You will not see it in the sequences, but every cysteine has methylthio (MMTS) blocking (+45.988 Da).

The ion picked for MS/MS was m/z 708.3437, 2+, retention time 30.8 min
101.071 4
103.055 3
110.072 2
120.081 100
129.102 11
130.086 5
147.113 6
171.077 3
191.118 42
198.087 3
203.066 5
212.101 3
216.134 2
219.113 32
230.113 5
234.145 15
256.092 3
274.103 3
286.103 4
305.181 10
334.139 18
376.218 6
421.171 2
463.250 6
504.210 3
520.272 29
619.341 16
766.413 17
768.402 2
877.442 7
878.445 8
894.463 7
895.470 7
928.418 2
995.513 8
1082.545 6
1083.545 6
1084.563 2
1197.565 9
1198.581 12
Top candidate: FADSTQFVGSAASK (very high)
Elemental formula: C62H94N16O22
Monoisotopic mass: 1414.6729 Da
Precursor mass error: -0.0 ppm
Cleavages seen: 12 of 13
Protein: Uncharacterized protein LOC103506515 (LOC103506515, A0A3Q0IRV1)
Protein positions: 700-713
Species: Diaphorina citri
Order not fixed by the main ion series: F1-A2
Fragment matches: 120.081 imm. F; 191.118 a2; 219.113 b2; 520.272 y6; 334.139 b3; 766.413 y8; 619.341 y7; 234.145 y2; 129.102 y1-H2O; 305.181 y3; 1197.565 y12; 878.445 y9-NH3 13C; 995.513 y10; 895.470 y9 13C; 877.442 y9-NH3; 894.463 y9; 147.113 y1; 1083.545 y11 13C; 1082.545 y11; 376.218 y4; 463.250 y5; 130.086 y1-NH3; 203.066 internal DS; 230.113 internal TQ; 101.071 imm. Q; 274.103 internal ADS; 504.210 b5-H2O; 212.101 internal TQ-H2O; 256.092 internal ADS-H2O; 216.134 y2-H2O; 421.171 b4

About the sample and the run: The analysed material came from Diaphorina citri. The protein sample was treated with trypsin for digestion. The spectra were recorded on Q Exactive.